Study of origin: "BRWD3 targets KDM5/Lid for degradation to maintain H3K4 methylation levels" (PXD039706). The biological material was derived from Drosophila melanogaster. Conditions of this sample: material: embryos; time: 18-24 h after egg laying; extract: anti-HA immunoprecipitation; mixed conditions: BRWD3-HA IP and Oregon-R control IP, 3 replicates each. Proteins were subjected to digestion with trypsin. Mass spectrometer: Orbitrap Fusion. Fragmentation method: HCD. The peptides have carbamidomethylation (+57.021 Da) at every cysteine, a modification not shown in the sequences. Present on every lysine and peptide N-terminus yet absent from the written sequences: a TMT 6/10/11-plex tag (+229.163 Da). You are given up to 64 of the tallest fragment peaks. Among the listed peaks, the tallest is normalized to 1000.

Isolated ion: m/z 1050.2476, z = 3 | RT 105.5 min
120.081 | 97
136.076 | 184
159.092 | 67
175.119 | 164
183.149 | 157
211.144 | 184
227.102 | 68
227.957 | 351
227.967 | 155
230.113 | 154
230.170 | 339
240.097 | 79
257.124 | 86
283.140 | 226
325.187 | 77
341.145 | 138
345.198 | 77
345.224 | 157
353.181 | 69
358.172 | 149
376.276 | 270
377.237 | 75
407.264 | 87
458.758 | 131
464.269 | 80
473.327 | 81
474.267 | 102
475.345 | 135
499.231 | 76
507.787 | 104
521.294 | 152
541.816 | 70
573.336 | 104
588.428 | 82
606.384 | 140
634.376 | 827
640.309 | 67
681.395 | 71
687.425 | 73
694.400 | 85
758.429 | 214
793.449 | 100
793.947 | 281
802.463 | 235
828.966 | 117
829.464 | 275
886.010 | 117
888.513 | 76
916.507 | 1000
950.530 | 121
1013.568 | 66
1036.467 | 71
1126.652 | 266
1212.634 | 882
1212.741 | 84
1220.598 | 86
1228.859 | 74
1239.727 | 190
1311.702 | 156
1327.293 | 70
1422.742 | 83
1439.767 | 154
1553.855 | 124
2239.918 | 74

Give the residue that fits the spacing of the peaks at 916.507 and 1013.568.
Taking the difference yields 97.061, in agreement with proline (P), residue mass 97.053.

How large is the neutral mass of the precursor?
With 1.00728 as the proton mass, (m/z − 1.00728) × 3 = 3147.721 Da.

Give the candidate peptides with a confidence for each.
FSGLPANPLLTQQLQVPENWLVEAVR
Confidence in the match: very strong

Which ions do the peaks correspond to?
916.507: b7, 1212.634: y10, 634.376: b4, 230.170: cleaved tag, 1126.652: b9, 802.463: b6, 283.140: int. PAN, 1239.727: b10, 211.144: int. LP, 175.119: y1, 183.149: int. LP-CO, 345.224: y3, 1311.702: y11, 1439.767: y12, 230.113: int. TQ, 521.294: b3, 358.172: int. TQQ, 606.384: a4, 341.145: int. PEN, 573.336: y5, 474.267: y4, 120.081: immonium F, 257.124: int. QQ, 1422.742: y12-NH3, 464.269: b2, 325.187: int. NPL, 888.513: a7, 377.237: b1, 681.395: int. PLLTQQ, 227.102: int. PE, 159.092: immonium W, 640.309: int. PENWL, 1013.568: b8